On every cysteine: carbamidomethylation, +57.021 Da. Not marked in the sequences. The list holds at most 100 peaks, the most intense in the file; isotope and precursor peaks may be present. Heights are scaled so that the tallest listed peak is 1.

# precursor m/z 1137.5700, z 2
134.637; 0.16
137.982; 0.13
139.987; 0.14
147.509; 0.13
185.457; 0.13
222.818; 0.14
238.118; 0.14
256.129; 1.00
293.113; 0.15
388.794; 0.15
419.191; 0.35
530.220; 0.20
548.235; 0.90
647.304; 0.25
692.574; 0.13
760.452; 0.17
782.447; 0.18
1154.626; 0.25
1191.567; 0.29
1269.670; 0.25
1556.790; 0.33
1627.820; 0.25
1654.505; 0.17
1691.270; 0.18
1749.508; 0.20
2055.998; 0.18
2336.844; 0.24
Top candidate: [Acetyl]-VNYEVATWDSIATALSLNHK
Probability: 40%
Other possibilities: anything else (60%)
Precursor neutral mass: 2273.125 Da
Peak assignments: 238.118: b2-H2O | 256.129: b2 | 293.113: internal-YE | 419.191: b3 | 530.220: b4-H2O | 548.235: b4 | 647.304: b5 | 782.447: y7 | 1154.626: y11 | 1269.670: y12 | 1556.790: y14 | 1627.820: y15

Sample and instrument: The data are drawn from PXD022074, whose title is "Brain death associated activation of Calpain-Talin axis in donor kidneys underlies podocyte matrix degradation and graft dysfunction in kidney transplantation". The material is from Homo sapiens. The sample: run type: fraction series; material: kidney cortex biopsy, pooled; fraction: gel slice 06. Protein cleavage by trypsin. Recorded on Q Exactive HF.